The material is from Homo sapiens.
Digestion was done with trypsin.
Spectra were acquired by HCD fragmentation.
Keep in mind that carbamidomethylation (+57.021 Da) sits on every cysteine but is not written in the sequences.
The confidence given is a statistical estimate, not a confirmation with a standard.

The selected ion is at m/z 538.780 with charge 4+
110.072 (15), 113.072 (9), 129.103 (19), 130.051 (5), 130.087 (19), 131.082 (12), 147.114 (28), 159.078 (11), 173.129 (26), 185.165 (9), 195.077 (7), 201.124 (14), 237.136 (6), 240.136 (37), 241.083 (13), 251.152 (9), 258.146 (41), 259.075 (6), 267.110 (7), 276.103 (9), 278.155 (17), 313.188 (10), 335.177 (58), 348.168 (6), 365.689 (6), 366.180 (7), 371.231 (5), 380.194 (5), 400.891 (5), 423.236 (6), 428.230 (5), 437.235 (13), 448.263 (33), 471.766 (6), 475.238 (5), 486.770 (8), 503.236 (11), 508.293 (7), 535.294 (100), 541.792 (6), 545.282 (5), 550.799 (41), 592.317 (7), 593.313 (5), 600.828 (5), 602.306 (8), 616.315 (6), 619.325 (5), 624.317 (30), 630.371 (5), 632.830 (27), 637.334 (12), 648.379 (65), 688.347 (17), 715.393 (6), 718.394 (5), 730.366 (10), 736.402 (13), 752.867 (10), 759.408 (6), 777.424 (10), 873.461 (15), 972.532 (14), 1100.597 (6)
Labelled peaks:
147.11,y1
278.16,y2
335.18,y3
448.26,y4
535.29,y5
648.38,y6
777.42,y7
159.08,b2
258.15,b3
371.23,b4
508.29,b5
637.33,b6
736.40,b7
873.46,b8
437.24,b8^2
972.53,b9
486.77,b9^2
1100.60,b10
550.80,b10^2
624.32,b11^2
688.35,b12^2
752.87,b13^2
129.10,y1-H2O
130.09,y1-NH3
630.37,y6-H2O
759.41,y7-H2O
240.14,b3-H2O
619.33,b6-H2O
718.39,b7-H2O
428.23,b8-H2O^2
541.79,b10-H2O^2
131.08,a2
173.13,int TV-CO
201.12,int TV
237.14,int VH
251.15,int IH
267.11,int HE
276.10,int QM[+15.9949]
348.17,int HEV-H2O
366.18,int HEV
380.19,int IHE
503.24,int HEVH
110.07,immonium H
Best hit: GTVIHEVHVQM[+15.9949]QELSLGMK
Estimated confidence: 99%
Modifications: oxidation on M11
Calculated monoisotopic mass: 2151.0816 Da
Matched intensity: 82%
Cleavages seen: 17 of 18
Species: Homo sapiens
Observed mass: 2151.091 Da
Order not shown by the fragments: G1-T2